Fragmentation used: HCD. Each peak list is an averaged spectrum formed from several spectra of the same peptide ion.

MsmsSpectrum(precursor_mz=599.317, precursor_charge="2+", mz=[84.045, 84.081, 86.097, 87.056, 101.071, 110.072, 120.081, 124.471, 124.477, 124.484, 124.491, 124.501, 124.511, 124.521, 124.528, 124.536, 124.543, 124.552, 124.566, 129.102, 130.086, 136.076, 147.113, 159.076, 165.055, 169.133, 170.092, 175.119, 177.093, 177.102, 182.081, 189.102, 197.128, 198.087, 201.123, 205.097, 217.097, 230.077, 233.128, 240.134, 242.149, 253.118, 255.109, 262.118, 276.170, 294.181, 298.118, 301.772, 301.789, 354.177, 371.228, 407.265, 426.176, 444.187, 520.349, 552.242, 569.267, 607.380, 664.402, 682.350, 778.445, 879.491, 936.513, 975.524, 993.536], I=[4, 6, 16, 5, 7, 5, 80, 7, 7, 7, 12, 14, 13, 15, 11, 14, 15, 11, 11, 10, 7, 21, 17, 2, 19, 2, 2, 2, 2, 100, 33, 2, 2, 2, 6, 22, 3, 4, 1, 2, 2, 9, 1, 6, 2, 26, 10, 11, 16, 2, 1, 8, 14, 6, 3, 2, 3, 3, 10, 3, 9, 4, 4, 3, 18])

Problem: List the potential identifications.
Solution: GFGGTNGSLIFK (confidence 0.99)

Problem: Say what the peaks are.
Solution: {"a(2)": 177.102, "imm F": 120.081, "y(2)": 294.181, "b(2)": 205.097, "y(10)": 993.536, "y(1)": 147.113, "imm L/I": 86.097, "y(6)": 664.402, "y(1)-H2O": 129.102, "y(7)": 778.445, "y(3)": 407.265, "y(1)-NH3": 130.086, "imm K-NH3": 84.081, "b(3)": 262.118, "internal SL": 201.123, "imm N": 87.056, "y(9)": 936.513, "y(8)": 879.491, "y(4)": 520.349, "y(10)-H2O": 975.524, "y(5)": 607.380, "y(2)-H2O": 276.170, "internal GT": 159.076, "internal GSLI": 371.228}

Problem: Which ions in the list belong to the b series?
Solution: b2 and b3.

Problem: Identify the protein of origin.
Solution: 3-oxoacyl-[acyl-carrier-protein] synthase 2 (fabF, P0AAI5), residues 400 to 411.